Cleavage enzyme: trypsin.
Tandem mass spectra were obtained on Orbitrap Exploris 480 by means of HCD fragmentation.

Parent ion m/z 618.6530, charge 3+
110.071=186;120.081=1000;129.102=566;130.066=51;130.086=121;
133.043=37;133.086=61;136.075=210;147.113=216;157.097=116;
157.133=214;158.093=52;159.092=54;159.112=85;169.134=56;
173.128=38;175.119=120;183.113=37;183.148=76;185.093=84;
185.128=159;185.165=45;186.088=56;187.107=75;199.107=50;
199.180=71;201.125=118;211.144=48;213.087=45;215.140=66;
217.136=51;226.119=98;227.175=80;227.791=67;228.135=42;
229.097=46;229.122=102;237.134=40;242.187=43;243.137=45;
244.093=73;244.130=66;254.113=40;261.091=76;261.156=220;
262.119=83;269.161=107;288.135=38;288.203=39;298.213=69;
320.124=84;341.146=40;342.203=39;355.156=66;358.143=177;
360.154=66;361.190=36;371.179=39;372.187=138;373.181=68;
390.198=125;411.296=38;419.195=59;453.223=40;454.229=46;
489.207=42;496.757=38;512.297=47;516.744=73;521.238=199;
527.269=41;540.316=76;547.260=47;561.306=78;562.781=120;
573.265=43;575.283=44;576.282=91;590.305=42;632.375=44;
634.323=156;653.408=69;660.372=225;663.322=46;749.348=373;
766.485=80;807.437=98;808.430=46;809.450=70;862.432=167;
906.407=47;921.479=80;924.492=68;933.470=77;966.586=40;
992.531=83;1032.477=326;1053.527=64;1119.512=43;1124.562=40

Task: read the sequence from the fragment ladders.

The uncharged mass of the precursor at m/z 618.6530 (3+) is 1852.937 Da.

y series, read from the C-terminus, starting from water plus a proton (19.018):
y1 147.113: +128.095 = K
y2 261.156: +114.043 = N
y3 390.198: +129.042 = E
y4 521.238: +131.040 = M
y5 634.323: +113.085 = L/I
y6 749.348: +115.025 = D
y7 862.432: +113.084 = L/I
y8 933.470: +71.038 = A
Step from the last y ion to MH+: 920.47 = an open gap

b ladder as read from the N-terminus, with a proton (1.007) as the base:
b2 242.187: +241.180 = a gap that may be K + L/I (this step gives no order)
b(n) 561.306: +319.119 = an open gap
b(n) 660.372: +99.066 = V
b(n) 807.437: +147.065 = F
b(n) 921.479: +114.042 = N
b(n) 992.531: +71.052 = A

What the steps support is [gap 241.180][gap 319.119]VFNALDLMENK; they leave the rest open. I and L are not distinguished.

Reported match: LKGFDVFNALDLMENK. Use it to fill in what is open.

The gap of 241.180 is LK, calculated 241.179.
The gap of 319.119 is GFD, calculated 319.117.
Whole peptide: calculated 1852.939 Da, measured 1852.937.

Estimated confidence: secure, 99%
Interpreted peaks: 120.081: imm. F, 129.102: y1-H2O, 130.086: y1-NH3, 147.113: y1, 242.187: b2, 244.130: y2-NH3, 261.156: y2, 320.124: GFD internal, 342.203: LDL internal, 372.187: y3-H2O, 390.198: y3, 419.195: GFDV internal, 496.757: b9^2, 521.238: y4, 561.306: b5, 632.375: a6, 634.323: y5, 660.372: b6, 749.348: y6, 807.437: b7, 862.432: y7, 921.479: b8, 933.470: y8, 992.531: b9